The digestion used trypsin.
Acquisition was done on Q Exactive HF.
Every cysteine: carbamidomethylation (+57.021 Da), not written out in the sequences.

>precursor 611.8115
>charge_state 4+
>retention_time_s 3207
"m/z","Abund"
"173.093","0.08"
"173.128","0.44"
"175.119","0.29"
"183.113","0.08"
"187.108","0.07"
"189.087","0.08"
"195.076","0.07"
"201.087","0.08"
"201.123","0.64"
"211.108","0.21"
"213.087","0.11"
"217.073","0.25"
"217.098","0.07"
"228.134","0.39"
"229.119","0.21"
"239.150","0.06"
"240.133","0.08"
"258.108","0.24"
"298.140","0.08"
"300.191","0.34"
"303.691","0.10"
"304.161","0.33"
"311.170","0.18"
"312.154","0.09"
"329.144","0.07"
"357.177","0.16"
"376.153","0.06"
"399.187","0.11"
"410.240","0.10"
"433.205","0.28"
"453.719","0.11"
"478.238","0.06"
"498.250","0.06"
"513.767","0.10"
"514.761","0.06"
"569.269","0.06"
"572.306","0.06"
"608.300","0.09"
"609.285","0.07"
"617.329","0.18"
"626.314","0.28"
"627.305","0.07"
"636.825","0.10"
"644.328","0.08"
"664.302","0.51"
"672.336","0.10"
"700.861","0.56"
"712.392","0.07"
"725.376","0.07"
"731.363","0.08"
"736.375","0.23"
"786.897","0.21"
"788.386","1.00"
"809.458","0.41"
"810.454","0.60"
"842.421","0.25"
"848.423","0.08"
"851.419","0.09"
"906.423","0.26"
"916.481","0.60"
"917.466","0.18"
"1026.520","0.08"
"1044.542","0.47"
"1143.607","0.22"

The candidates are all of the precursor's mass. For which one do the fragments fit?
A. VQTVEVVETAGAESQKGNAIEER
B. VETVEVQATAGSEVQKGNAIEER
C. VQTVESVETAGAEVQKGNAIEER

The answer is C. Totals of matched b and y ions: 9 for A, 12 for B and 18 for C.

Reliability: 0.99
Marked peaks:
ion	m/z
internal TA	173.093
internal TV-CO	173.128
y1	175.119
internal TV-H2O	183.113
internal SV	187.108
internal AE	201.087
internal TV	201.123
b2-NH3	211.108
b2	228.134
internal VE	229.119
internal GAE	258.108
y2	304.161
b3-H2O	311.170
b3-NH3	312.154
internal AGAE	329.144
y6-H2O^2	357.177
b4-H2O	410.240
y3	433.205
y9-H2O^2	513.767
y10^2	572.306
y5	617.329
b6-H2O	626.314
b6-NH3	627.305
y11^2	636.825
b6	644.328
y12^2	672.336
y13^2	700.861
b7-H2O	725.376
y6	731.363
y14^2	736.375
y15^2	786.897
y7	788.386
y16-H2O^2	842.421
b17-H2O^2	848.423
y16^2	851.419
y8	916.481
b10-H2O	1026.520
y9	1044.542
y10	1143.607